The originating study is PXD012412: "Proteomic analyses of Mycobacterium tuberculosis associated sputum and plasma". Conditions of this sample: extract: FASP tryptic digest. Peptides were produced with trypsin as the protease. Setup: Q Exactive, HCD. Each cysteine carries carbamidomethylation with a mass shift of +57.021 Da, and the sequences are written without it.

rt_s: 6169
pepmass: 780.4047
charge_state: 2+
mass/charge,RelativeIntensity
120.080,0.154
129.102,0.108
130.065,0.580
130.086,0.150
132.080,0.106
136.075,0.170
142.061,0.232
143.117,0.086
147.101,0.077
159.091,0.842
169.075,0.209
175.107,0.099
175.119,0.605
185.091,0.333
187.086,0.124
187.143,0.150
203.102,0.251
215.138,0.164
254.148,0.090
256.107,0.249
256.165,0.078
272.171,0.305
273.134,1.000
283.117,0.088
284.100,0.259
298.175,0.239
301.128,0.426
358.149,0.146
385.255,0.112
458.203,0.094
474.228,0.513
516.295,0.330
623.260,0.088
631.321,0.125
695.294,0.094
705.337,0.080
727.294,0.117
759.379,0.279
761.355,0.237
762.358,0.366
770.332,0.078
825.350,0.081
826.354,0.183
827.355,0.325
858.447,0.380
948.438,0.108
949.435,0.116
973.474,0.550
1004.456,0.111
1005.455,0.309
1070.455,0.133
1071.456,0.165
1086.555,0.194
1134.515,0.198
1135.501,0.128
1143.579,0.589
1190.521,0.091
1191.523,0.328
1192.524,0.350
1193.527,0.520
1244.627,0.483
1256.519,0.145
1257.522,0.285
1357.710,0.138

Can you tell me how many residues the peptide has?
Residues: 14.

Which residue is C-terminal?
Arginine [R].

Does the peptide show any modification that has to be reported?
No, none to report.

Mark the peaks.
ion	m/z
a2	175.107
y1	175.119
b2-H2O	185.091
b2	203.102
y2	272.171
b3-H2O	298.175
y3	385.255
y4	516.295
y5	631.321
y6	759.379
y7	858.447
y8	973.474
y9	1086.555
y10	1143.579
y11	1244.627
y12	1357.710

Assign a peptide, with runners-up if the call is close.
* TTLTGLDVQDMLPR - 99%

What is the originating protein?
Carbonic anhydrase 6 (CA6, P23280, Homo sapiens), residues 194 to 207.